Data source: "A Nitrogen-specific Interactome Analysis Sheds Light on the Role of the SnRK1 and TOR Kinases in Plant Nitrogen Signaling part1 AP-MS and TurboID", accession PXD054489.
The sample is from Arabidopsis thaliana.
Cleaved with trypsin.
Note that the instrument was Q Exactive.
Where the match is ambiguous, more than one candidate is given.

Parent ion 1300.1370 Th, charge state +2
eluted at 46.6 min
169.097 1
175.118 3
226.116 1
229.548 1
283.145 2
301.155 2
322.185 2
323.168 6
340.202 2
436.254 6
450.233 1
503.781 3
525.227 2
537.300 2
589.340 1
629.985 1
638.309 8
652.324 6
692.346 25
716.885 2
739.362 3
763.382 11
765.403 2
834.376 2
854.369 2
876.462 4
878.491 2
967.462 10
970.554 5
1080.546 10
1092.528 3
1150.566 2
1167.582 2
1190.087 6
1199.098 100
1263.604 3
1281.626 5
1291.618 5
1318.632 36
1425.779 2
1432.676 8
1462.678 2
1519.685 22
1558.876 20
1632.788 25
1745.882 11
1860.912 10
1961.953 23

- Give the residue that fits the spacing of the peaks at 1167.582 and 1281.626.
  With a residue mass of 114.043, asparagine (N) matches the gap of 114.044.

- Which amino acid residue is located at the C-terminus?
  Arginine, i.e. R.

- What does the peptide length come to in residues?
  The peptide has 23 residues.

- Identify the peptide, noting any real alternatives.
  - SDPPQITDILSNPESEIAPSWFR (high, 99%)

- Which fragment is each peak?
  y(1)+ at 175.118; y(2)+ at 322.185; y(5)+ at 692.346; y(6)+ at 763.382; y(7)+ at 876.462; y(9)+ at 1092.528; y(11)+ at 1318.632; y(12)+ at 1432.676; y(14)+ at 1632.788; y(15)+ at 1745.882; y(16)+ at 1860.912; y(17)+ at 1961.953; y(20)++ at 1150.566; y(21)++ at 1199.098; b(5)+ at 525.227; b(6)+ at 638.309; b(7)+ at 739.362; b(9)+ at 967.462; b(10)+ at 1080.546; b(11)+ at 1167.582; b(12)+ at 1281.626; y(21)-H2O++ at 1190.087; b(12)-H2O+ at 1263.604; prec-NH3++ at 1291.618; internal AP at 169.097; internal PQ at 226.116; internal PPQ at 323.168; internal PPQI at 436.254; internal PPQIT at 537.300; internal PPQITD at 652.324

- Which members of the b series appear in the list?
  b5, b6, b7, b9, b10, b11 and b12.

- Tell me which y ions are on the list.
  y1, y2, y5, y6, y7, y9, y11, y12, y14, y15, y16, y17, y20 and y21.

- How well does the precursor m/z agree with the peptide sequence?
  Theoretical m/z 1300.1374; mass error -0.3 ppm.